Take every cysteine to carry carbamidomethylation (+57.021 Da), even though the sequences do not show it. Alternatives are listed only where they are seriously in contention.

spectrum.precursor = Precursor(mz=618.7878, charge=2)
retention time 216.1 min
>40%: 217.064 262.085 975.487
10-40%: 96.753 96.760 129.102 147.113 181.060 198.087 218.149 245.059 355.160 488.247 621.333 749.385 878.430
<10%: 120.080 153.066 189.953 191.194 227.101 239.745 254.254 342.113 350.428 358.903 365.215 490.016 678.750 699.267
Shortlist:
* M(ox)NPEQGAQFAK (99%)
Precursor mass error: +0.5 ppm
Share of listed intensity explained: 63%
Bond coverage: 7 of 10
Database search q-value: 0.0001
Source protein: Clathrin heavy chain (TRIADDRAFT_51044, B3SAN9)
Residues: 526-536
Residues the ladder does not order: M1-N2, G6-Q8
Fragment matches: 120.080 = immonium F, 129.102 = y1-H2O, 147.113 = y1, 198.087 = b2-CH4SO, 218.149 = y2, 227.101 = PE internal, 245.059 = b2-NH3, 262.085 = b2, 342.113 = b3-NH3, 355.160 = PEQ internal, 365.215 = y3, 488.247 = y9^2+, 621.333 = y6, 749.385 = y7, 878.430 = y8, 975.487 = y9

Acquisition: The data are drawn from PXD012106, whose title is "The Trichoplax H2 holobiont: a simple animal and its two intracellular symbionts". Sample source (organism): Trichoplax sp. H2. The peptides result from digestion with trypsin. Instrument and fragmentation method: Q Exactive, HCD.